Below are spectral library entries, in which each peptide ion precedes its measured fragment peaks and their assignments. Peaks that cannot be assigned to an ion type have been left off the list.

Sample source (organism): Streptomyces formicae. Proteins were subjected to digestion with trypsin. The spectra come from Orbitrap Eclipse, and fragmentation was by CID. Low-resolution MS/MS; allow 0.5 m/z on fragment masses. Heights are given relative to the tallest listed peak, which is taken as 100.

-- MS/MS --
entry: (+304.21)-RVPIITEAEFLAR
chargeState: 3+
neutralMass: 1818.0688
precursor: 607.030
359.27|10% "y3"
442.19|23% "b5^2"
483.77|10% "b6-H2O^2"
492.82|24% "b6^2"
506.28|87% "y4"
507.29|16% "y4 isotope"
543.40|60% "b2-NH3"
557.37|80% "b7^2"
592.80|39% "b8^2"
601.02|22% "precursor-H2O^3"
635.45|17% "y5"
657.87|67% "b9^2"
706.41|53% "y6"
707.28|9% "y6 isotope"
730.93|100% "b10^2"
753.56|43% "b4-NH3"
787.48|78% "b11^2"
823.02|80% "b12^2"
835.42|41% "y7"
866.56|9% "b5-NH3"
883.60|16% "b5"
936.54|66% "y8"
937.48|19% "y8 isotope"
1049.66|27% "y9"
1259.72|24% "y11"
1358.72|10% "y12"
P(correct): 99%